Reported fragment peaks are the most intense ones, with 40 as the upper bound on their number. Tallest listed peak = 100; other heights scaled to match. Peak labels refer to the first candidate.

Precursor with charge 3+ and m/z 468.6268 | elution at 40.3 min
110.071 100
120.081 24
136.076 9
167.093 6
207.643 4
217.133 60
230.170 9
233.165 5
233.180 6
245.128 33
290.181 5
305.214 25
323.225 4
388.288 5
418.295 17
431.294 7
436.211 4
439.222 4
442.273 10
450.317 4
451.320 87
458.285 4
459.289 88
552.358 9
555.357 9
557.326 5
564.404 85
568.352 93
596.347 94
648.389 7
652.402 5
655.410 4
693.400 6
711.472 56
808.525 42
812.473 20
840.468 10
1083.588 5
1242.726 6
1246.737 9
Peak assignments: y1 +K(tmtpro) (451.320) | y2 +I (564.404) | y3 +F (711.472) | y4 +P (808.525) | b2 +(tmtpro)-PG (459.289) | b3 +H (596.347) | b4 +P (693.400) | b5 +F (840.468) | a2 (431.294) | a3 (568.352) | a5 (812.473) | internal PF-28 (217.133) | internal PF (245.128) | imm. H (110.071) | imm. F (120.081) | whole tag (305.214)
Peptide candidates:
1) (tmtpro)-PGHPFIK(tmtpro): firm
Modifications: a TMTpro tag on the N-terminus and a TMTpro tag on K7 | Elemental formula: C55[13C]14H108N12[15N]4O14 | Theoretical neutral mass: 1402.8582 Da | Bond coverage: 5 of 6 | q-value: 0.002 | Neutral mass: 1402.859 Da | Specificity: one end was not made by the enzyme | Order not fixed by the main ion series: P1-G2

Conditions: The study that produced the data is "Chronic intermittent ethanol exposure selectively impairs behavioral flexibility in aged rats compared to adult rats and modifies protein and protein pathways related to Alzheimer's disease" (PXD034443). The analysed material came from Rattus norvegicus. Recorded for this sample: material: hippocampus; time: aged (70 weeks old at start); tmt mix: ethanol gavage and water gavage rats; fraction: 16. The protease used was trypsin. Data were collected on Q Exactive HF.